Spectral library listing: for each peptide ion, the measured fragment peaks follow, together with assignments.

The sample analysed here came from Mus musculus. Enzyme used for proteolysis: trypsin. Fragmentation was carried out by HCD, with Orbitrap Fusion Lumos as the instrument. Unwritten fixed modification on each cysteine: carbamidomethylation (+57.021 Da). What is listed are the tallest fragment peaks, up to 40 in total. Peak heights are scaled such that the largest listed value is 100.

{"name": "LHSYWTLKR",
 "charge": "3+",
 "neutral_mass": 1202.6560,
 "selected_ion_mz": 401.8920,
 "mz_values": [110.07, 120.08, 129.10, 130.07, 130.09, 136.08, 147.11, 159.09, 166.06, 173.13, 175.12, 178.13, 201.12, 223.11, 223.15, 225.10, 234.12, 251.15, 273.63, 289.16, 303.21, 352.22, 353.19, 358.19, 364.20, 396.22, 399.22, 416.30, 472.26, 475.24, 477.26, 517.34, 519.27, 536.79, 541.34, 545.79, 618.33, 626.43, 703.42, 953.52],
 "intensity_values": [100.0, 31.3, 66.2, 69.7, 19.0, 18.7, 39.9, 71.1, 35.6, 11.9, 77.0, 16.3, 11.3, 53.1, 15.3, 19.6, 29.4, 61.6, 15.8, 11.3, 29.8, 15.1, 15.1, 23.0, 65.0, 10.9, 13.5, 48.4, 10.1, 26.1, 33.6, 58.9, 12.6, 11.3, 18.3, 12.0, 12.7, 12.4, 37.3, 10.2],
 "ion": ["imm H", "", "", "", "", "imm Y", "", "imm W", "", "", "y1", "", "", "", "a2", "int HS", "", "b2", "", "", "y2", "y5(2+)", "", "", "y8(3+)", "precursor-NH3(3+)", "", "y3", "", "", "y7(2+)", "y4", "", "y8-H2O(2+)", "", "y8(2+)", "", "", "y5", "y7"]}
Posterior probability: 99%

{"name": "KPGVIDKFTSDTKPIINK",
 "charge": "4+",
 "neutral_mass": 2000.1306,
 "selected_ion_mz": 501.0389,
 "mz_values": [120.08, 129.10, 130.09, 147.11, 155.08, 157.10, 171.08, 173.13, 183.15, 201.12, 211.14, 226.12, 226.15, 230.15, 244.13, 254.15, 261.16, 292.69, 374.24, 382.24, 407.26, 412.89, 434.23, 457.25, 482.26, 487.32, 546.22, 558.81, 570.31, 584.38, 594.82, 602.31, 610.36, 618.84, 625.02, 625.35, 632.35, 650.84, 755.45, 870.48],
 "intensity_values": [14.6, 100.0, 6.0, 8.3, 7.0, 3.3, 4.1, 39.1, 7.1, 8.0, 6.4, 6.7, 4.2, 8.8, 5.3, 8.6, 10.9, 15.1, 9.7, 3.2, 5.8, 5.7, 23.6, 19.4, 3.3, 3.2, 3.3, 6.2, 3.3, 33.5, 5.6, 7.6, 6.7, 10.9, 6.5, 8.4, 4.3, 17.5, 4.2, 3.9],
 "ion": ["imm F", "y1-H2O", "y1-NH3", "y1", "", "", "", "", "", "", "", "", "b2", "", "y2-NH3", "int PGV", "y2", "y5(2+)", "y3", "b4", "y7(2+)", "", "", "", "int PGVID", "y4", "", "y10(2+)", "", "y5", "b11(2+)", "", "b6", "", "y17(3+)", "y17(3+) isotope", "y11(2+)", "", "", ""]}
Posterior probability: 99%